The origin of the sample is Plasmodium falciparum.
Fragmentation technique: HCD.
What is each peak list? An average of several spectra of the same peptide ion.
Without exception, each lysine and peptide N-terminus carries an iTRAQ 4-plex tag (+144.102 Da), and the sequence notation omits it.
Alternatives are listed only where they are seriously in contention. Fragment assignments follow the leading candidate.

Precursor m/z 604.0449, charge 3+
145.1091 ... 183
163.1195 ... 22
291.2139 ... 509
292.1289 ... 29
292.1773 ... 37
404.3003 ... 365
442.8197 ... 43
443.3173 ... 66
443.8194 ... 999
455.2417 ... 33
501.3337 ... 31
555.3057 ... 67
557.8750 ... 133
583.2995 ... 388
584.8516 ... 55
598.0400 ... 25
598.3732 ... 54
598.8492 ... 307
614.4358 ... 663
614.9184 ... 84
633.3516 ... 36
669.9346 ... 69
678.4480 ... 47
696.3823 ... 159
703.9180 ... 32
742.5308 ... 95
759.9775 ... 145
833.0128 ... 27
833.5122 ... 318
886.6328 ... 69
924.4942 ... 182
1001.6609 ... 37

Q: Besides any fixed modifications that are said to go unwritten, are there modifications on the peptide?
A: Negative.

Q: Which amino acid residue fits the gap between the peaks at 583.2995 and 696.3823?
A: Spacing 113.0828 -> leucine or isoleucine (L/I), residue mass 113.0841.

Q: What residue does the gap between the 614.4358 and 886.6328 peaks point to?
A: Gap 272.1970: lysine (K) with an iTRAQ 4-plex tag, residue mass 272.1970.

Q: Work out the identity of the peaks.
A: 291.2139 -> y(1) +K, 404.3003 -> y(2) +I, 614.4358 -> y(4) +PI, 886.6328 -> y(5) +K, 443.8194 -> y(5)^2, 1001.6609 -> y(6) +D, 501.3337 -> y(6)^2, 557.8750 -> y(7)^2 +I, 678.4480 -> y(9)^2 +QI, 759.9775 -> y(10)^2 +Y, 292.1773 -> b(1) +F, 455.2417 -> b(2) +Y, 583.2995 -> b(3) +Q, 696.3823 -> b(4) +I, 924.4942 -> b(6) +ID, 598.8492 -> b(7)^2 +K, 703.9180 -> b(9)^2 +PI, 669.9346 -> y(9)-NH3^2, 555.3057 -> a(3), 598.0400 -> parent-H2O^3, 598.3732 -> parent-NH3^3, 292.1289 -> internal YQ, 145.1091 -> whole tag

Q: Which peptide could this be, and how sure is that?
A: FYQIIDKPIIK
Confidence: 0.99
Lower-ranked matches: n/a

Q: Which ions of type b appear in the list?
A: b1, b2, b3, b4, b6, b7 and b9.